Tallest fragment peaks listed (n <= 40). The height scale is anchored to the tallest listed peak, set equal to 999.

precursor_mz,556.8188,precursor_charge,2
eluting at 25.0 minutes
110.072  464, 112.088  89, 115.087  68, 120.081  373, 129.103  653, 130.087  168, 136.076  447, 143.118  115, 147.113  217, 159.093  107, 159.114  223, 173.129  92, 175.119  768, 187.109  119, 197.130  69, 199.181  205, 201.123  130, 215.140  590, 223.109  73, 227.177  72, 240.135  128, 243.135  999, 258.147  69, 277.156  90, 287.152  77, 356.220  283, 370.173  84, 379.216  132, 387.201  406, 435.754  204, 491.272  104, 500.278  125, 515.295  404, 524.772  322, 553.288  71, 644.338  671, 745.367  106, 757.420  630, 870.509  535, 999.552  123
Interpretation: LELIEKPDR (prob. 0.99)
PTMs: none
Elemental formula: C49H85N13O16
Precursor mass error: -0.6 ppm
Ions assigned:
175.119: y(1)+
387.201: y(3)+
515.295: y(4)+
258.147: y(4)++
644.338: y(5)+
757.420: y(6)+
379.216: y(6)++
870.509: y(7)+
435.754: y(7)++
999.552: y(8)+
500.278: y(8)++
243.135: b(2)+
356.220: b(3)+
370.173: y(3)-NH3+
491.272: y(8)-H2O++
215.140: a(2)+
199.181: int. LI-CO
227.177: int. LI
112.088: imm(R-NH3)

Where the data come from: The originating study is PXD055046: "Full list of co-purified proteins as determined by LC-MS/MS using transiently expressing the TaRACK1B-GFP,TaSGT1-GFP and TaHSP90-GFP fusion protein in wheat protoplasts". Sample: Triticum aestivum. Recorded for this sample: material: protoplasts; genotype: transient expression of TaSGT1-GFP; treatment: bait TaSGT1-GFP; time: 16 h after transfection; extract: immunoprecipitation eluate. Digestion of the proteins employed trypsin. Fragmentation was carried out by HCD.